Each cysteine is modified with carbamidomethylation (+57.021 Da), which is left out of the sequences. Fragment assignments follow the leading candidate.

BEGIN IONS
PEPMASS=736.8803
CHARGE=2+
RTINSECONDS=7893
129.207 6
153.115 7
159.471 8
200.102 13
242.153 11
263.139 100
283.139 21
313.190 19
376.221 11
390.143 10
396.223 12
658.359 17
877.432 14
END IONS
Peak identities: 263.139 (y2+ +PF); 376.221 (y3+ +L); 658.359 (y6+ +PGQ); 200.102 (b2+ +AQ); 313.190 (b3+ +L); 283.139 (internal-QPG); 390.143 (internal-CTQ); 396.223 (internal-PGQL)
Candidates:
- AQLLCTQPGQLPF, highly likely, 90%
Molecular formula: C66H105N17O19S | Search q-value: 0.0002 | Protein: Semaphorin-4A (SEMA4A, Q9H3S1) | Position in protein: 289-301 | Protein's organism: Homo sapiens | Precursor neutral mass: 1471.746 Da | Order taken from the database: A1-Q2, L4-Q7, P8-Q10, P12-F13

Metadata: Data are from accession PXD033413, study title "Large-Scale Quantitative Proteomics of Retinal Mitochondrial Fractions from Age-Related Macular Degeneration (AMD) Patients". Organism: Homo sapiens. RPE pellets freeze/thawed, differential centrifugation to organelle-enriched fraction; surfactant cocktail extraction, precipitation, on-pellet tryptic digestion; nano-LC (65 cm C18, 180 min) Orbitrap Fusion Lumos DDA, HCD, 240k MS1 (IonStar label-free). Sample details: material: retinal pigment epithelium, organelle-enriched fraction; clinical group: no AMD (Minnesota Grading System stage 1). Peptides were generated by digestion with trypsin. Instrument of acquisition: Orbitrap Fusion Lumos.